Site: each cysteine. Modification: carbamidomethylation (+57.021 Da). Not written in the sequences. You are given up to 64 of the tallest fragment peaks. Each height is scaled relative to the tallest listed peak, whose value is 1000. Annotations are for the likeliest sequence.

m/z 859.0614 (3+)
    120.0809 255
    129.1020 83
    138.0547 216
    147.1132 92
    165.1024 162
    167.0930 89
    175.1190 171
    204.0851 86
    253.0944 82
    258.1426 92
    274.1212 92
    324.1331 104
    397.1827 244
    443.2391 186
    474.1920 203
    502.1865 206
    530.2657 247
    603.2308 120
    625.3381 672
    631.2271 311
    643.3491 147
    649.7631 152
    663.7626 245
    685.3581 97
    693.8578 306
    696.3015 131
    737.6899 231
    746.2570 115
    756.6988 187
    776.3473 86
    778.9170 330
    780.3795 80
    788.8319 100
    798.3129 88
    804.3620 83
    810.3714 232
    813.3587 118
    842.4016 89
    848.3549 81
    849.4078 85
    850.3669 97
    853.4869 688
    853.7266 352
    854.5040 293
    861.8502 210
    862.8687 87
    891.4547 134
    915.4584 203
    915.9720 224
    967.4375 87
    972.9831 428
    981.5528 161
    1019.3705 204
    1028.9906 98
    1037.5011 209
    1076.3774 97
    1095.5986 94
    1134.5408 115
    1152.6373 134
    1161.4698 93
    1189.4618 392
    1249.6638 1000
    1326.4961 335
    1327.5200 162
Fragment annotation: {"y1 +R": 175.1190, "y4 +PGN": 443.2391, "y5 +S": 530.2657, "y6 +L": 643.3491, "y8 +PI": 853.4869, "y9 +Q": 981.5528, "y10 +N": 1095.5986, "y12 +PG": 1249.6638, "y12^2": 625.3381, "y13^2 +H": 693.8578, "y15^2 +GI": 778.9170, "y18^2 +SAD": 915.4584, "y19^2 +N[Deamidated]": 972.9831, "y20^2 +E": 1037.5011, "y21^3 +H": 737.6899, "y22^2 +G": 1134.5408, "y22^3": 756.6988, "b4": 502.1865, "b5 +E": 631.2271, "b6 +N[Deamidated]": 746.2570, "b9 +SAD": 1019.3705, "b10 +G": 1076.3774, "b11 +I": 1189.4618, "b12 +H": 1326.4961, "b12^2": 663.7626, "b16^2": 861.8502, "y13-NH3^2": 685.3581, "y20-NH3^2": 1028.9906, "a4": 474.1920, "a5": 603.2308, "a11": 1161.4698, "internal-GHE": 324.1331, "internal-PGNQ": 397.1827, "immonium F": 120.0809}
Possible peptides:
#1 FCGHEN[Deamidated]SADGIHPGNQPILSPGNR: 0.99
PTMs: deamidation on N6
Molecular formula: C108H163N35O37S
Calculated mass: 2574.1670 Da
Mass error: -1.8 ppm
Explained intensity: 69%
Bond coverage: 16 of 23
Order not fixed by the main ion series: F1-C2, S7-D9, P13-G14, P17-I18, P21-N23

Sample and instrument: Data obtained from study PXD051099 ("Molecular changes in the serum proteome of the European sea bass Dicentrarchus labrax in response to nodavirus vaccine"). Species sampled: Dicentrarchus labrax. Conditions of this sample: material: blood serum. Proteolysis: trypsin. MS/MS acquired on Orbitrap Exploris 480.